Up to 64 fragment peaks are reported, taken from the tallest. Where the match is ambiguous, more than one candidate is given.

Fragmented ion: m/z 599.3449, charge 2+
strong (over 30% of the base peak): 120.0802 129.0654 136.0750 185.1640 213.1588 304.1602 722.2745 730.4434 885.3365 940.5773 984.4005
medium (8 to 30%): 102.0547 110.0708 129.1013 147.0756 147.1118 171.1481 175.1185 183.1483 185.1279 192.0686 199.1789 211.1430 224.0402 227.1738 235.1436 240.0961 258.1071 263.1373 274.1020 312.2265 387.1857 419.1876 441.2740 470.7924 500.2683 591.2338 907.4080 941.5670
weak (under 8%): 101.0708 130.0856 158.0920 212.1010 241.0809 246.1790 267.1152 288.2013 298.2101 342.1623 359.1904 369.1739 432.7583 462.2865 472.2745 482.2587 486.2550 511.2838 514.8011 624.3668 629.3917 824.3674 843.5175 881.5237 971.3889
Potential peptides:
* EQPLTAQLAVK (confidence 90%)
Precursor mass error: -1.0 ppm
Bonds covered: 6 of 10
Precursor neutral mass: 1196.675 Da
Ion assignments: Imm-Q 101.0708 | a1 102.0547 | y1-H2O 129.1013 | y1-NH3 130.0856 | y1 147.1118 | b2-H2O 240.0961 | b2-NH3 241.0809 | y2 246.1790 | b2 258.1071 | y9++ 470.7924 | y6 629.3917 | y7 730.4434 | y8 843.5175 | y9 940.5773
Apparently also in the isolation window: LVVYMGDDER [z=2] - y1 175.1185 | b2 213.1588 | y2 304.1602 | b3 312.2265 | y3 419.1876 | y5 591.2338 | y6 722.2745 | y7 885.3365 | y8 984.4005

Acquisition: Digestion protease: trypsin. Instrument of acquisition: Q Exactive HF.